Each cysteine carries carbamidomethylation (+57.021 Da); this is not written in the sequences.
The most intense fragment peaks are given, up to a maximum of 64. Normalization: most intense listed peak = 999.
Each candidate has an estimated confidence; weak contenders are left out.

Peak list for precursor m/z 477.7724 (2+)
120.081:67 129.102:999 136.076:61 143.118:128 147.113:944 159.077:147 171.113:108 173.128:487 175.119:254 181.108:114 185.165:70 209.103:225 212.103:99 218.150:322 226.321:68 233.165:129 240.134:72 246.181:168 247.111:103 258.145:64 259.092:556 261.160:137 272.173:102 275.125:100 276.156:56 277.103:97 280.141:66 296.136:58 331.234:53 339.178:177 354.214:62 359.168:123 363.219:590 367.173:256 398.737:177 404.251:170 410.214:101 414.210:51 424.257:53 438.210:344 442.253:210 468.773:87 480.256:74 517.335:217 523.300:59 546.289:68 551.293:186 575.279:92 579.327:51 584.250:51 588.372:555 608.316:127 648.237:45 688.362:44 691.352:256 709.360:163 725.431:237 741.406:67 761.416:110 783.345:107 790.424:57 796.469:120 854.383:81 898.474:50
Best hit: ASAAIHLGSK (80%); ASAAHILGSK (15%)
Fragment ions, assuming the first:
120.081 67 n/a
129.102 999 y1-H2O
136.076 61 n/a
143.118 128 n/a
147.113 944 y1
159.077 147 b2
171.113 108 n/a
173.128 487 n/a
175.119 254 n/a
181.108 114 n/a
185.165 70 n/a
209.103 225 n/a
212.103 99 b3-H2O
218.150 322 n/a
226.321 68 n/a
233.165 129 n/a
240.134 72 LGS-H2O internal
246.181 168 n/a
247.111 103 n/a
258.145 64 LGS internal
259.092 556 n/a
261.160 137 n/a
272.173 102 n/a
275.125 100 n/a
276.156 56 n/a
277.103 97 n/a
280.141 66 n/a
296.136 58 n/a
331.234 53 n/a
339.178 177 n/a
354.214 62 y7-H2O 2+
359.168 123 n/a
363.219 590 y7 2+
367.173 256 n/a
398.737 177 y8 2+
404.251 170 y4
410.214 101 n/a
414.210 51 n/a
424.257 53 n/a
438.210 344 n/a
442.253 210 y9 2+
468.773 87 n/a
480.256 74 n/a
517.335 217 n/a
523.300 59 y5-H2O
546.289 68 n/a
551.293 186 b6
575.279 92 n/a
579.327 51 n/a
584.250 51 n/a
588.372 555 n/a
608.316 127 n/a
648.237 45 n/a
688.362 44 n/a
691.352 256 n/a
709.360 163 n/a
725.431 237 y7
741.406 67 n/a
761.416 110 n/a
783.345 107 n/a
790.424 57 b9-H2O
796.469 120 y8
854.383 81 n/a
898.474 50 n/a
Likely interfering peptide: HHEDEIDHHSKEIER, 4+, precursor 478.47. Ions: y1 175.119, b2 275.125, y4 546.289, b5 648.237, y6 761.416, y7 898.474

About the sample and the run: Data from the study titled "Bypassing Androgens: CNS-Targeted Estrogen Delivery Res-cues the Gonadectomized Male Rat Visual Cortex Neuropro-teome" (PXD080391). Sample species: Rattus norvegicus. Recorded for this sample: strain: Brown Norway; material: visual cortex. Proteolytic enzyme: trypsin. Spectra were acquired on Orbitrap Exploris 480.